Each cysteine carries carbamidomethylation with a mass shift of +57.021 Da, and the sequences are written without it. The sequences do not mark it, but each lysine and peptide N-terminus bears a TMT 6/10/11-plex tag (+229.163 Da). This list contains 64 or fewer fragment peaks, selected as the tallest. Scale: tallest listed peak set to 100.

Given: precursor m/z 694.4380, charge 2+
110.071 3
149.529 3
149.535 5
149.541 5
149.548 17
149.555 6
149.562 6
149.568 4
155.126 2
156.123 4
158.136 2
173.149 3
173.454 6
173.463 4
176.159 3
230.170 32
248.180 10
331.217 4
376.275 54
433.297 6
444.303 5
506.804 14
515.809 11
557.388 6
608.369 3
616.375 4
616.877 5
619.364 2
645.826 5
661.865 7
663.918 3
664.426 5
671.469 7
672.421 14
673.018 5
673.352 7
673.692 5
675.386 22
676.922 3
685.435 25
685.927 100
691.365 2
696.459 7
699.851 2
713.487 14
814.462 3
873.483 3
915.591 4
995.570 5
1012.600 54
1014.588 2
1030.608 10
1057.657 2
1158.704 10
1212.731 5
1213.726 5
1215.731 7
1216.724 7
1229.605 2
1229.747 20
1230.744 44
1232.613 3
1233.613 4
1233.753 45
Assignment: TLLRPSDK (highly likely)
Mods: only the fixed ones | Calculated monoisotopic mass: 1386.8600 Da | Explained intensity: 50% | Backbone bonds with an ion: 5 of 7 | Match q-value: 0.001 | From protein: EF-hand domain-containing family member B (EFHB, Q8N7U6) | Position in protein: 686-693 | Taxon: Homo sapiens | Observed mass: 1386.861 Da | Order not fixed by the main ion series: P5-D7
Marked peaks: {"tag ion": 230.17, "b1": 331.22, "y1": 376.28, "b2": 444.30, "b7 2+": 506.80, "b3": 557.39, "y4": 675.39, "prec-H2O 2+": 685.44, "prec-NH3 2+": 685.93, "b4-NH3": 696.46, "b4": 713.49, "y5-NH3": 814.46, "b7-NH3": 995.57, "b7": 1012.60, "y7": 1057.66}

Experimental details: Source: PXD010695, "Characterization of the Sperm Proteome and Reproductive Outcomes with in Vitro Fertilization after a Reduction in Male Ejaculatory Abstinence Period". Sample from Homo sapiens. Experimental condition: material: sperm from semen; clinical group: normal. Proteins were proteolysed with trypsin. Spectra were recorded on Orbitrap Fusion using HCD fragmentation.